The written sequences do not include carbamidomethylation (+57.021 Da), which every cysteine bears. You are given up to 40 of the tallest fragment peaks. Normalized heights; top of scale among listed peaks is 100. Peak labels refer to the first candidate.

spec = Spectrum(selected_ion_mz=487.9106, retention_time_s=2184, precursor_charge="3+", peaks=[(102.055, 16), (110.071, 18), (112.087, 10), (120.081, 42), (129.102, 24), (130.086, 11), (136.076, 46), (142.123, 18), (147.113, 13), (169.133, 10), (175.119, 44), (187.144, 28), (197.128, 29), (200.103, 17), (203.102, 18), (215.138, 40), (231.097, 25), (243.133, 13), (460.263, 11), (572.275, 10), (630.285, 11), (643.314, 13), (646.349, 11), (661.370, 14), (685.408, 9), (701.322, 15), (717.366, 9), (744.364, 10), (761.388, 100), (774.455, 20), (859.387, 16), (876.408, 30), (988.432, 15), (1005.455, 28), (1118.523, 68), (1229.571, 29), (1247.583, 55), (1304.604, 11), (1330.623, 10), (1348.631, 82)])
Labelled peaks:
ion	m/z
y1 +R	175.119
y3 +RE	460.263
y6 +TAE	761.388
y7 +D	876.408
y8 +E	1005.455
y10 +EL	1247.583
y11 +T	1348.631
b2 +IT	215.138
y4-NH3	572.275
y5-NH3	643.314
y6-NH3	744.364
y7-NH3	859.387
y8-NH3	988.432
y10-H2O	1229.571
y11-H2O	1330.623
b2-H2O	197.128
a2	187.144
int. TE-CO	203.102
int. TE	231.097
int. EL	243.133
E immonium	102.055
R-NH3 immonium	112.087
Proposed peptide: ITELEDTAERER
Est. probability: 0.99
Monoisotopic mass: 1460.7107 Da; Backbone bonds with an ion: 7 of 11; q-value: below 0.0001; Measured neutral mass: 1460.710 Da

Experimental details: Material from Schistosoma mansoni was analysed. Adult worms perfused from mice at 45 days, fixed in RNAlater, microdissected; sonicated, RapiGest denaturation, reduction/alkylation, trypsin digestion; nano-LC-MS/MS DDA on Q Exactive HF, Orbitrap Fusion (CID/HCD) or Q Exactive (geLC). Conditions of this sample: material: male posterior third (back end); time: adult, 45 days after mouse infection; sex: male. The digest was prepared with trypsin.